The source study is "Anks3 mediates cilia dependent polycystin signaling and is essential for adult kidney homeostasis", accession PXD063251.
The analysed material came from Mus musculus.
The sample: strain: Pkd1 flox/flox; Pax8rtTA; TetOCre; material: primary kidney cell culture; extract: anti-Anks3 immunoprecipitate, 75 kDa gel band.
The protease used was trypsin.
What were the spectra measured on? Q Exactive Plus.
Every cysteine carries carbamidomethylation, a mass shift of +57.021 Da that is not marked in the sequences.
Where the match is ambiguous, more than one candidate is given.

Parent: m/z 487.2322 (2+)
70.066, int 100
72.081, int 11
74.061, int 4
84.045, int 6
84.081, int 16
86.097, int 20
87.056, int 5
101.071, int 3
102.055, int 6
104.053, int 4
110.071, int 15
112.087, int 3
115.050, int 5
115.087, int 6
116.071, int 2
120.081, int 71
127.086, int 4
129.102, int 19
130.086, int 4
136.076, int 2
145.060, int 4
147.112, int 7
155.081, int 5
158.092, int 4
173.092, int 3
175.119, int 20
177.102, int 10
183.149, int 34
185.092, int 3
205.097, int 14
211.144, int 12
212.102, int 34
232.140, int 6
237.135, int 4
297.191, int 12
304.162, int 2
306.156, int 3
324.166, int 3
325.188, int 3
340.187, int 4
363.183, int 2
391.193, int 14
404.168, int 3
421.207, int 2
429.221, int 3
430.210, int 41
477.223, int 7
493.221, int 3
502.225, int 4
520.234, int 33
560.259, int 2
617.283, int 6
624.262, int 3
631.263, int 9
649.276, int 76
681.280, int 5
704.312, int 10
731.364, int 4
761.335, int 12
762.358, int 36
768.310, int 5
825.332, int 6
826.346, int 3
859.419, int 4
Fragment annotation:
imm P: 70.066
imm E-H2O: 84.045
imm L/I: 86.097
a2: 87.056
imm E: 102.055
imm R-NH3: 112.087
b2: 115.050
int GP-CO: 127.086
int GP: 155.081
y1-NH3: 158.092
y1: 175.119
int PL-CO: 183.149
int PL: 211.144
b3: 212.102
a4: 297.191
y2: 304.162
b4: 325.188
int PLE: 340.187
y3: 391.193
y7-H2O(2+): 421.207
y7(2+): 430.210
y4-H2O: 502.225
y4: 520.234
y5-H2O: 631.263
y5: 649.276
y6: 762.358
y7: 859.419
Best match: GGPLEESER
Confidence: 99%
Competing matches: none close
PTMs: none
Elemental formula: C39H64N12O17
Calculated monoisotopic mass: 972.4512 Da
Precursor error: -1.4 ppm
Explained intensity: 64%
Cleavages seen: 7 of 8
Species: Mus musculus
Order not fixed by the main ion series: none